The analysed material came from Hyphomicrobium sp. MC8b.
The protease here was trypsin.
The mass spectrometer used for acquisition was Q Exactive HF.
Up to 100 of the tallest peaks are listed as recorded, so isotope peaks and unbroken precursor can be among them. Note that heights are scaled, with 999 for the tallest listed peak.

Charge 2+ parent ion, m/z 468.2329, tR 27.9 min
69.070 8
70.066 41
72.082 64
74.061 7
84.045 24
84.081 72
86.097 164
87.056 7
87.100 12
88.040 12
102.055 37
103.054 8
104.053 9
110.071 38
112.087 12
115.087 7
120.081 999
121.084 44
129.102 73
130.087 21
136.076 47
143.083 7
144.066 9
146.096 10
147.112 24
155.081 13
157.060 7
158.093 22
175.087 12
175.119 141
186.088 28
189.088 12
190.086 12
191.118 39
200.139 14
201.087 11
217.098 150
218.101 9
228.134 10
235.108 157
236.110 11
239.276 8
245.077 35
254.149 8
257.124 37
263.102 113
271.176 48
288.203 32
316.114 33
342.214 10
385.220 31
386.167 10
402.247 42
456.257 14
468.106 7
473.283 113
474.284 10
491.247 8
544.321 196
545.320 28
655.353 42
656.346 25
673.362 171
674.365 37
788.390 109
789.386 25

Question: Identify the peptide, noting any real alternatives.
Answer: FDEAANIR [almost certain, 99%]

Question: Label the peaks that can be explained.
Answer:
84.05 immonium E-18
86.10 immonium L/I
87.06 immonium N
87.10 immonium L/I 13C
88.04 immonium D
102.06 immonium E
112.09 immonium R-17
115.09 AA-28 internal
120.08 immonium F
121.08 immonium F 13C
143.08 AA internal
158.09 y1-17
175.12 y1
186.09 AN internal
200.14 NI-28 internal
201.09 EA internal
228.13 NI internal
235.11 a2
236.11 a2 13C
245.08 DE internal
257.12 AAN internal
263.10 b2
271.18 y2-17
288.20 y2
316.11 DEA internal
385.22 y3-17
386.17 EAAN internal
402.25 y3
456.26 y4-17
473.28 y4
474.28 y4 13C
544.32 y5
545.32 y5 13C
655.35 y6-18
673.36 y6
674.37 y6 13C
788.39 y7
789.39 y7 13C

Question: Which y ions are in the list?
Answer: y1, y2, y3, y4, y5, y6 and y7.

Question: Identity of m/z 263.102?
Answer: m/z: 263.102 | Ion: b2 | Description: the first 2 residues (FD), charge 1+

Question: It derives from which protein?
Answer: Polyphosphate kinase (ppk, A0A1I7NQ91, Hyphomicrobium facile), residues 418 to 425 (not unique: other genes encoding it, 1).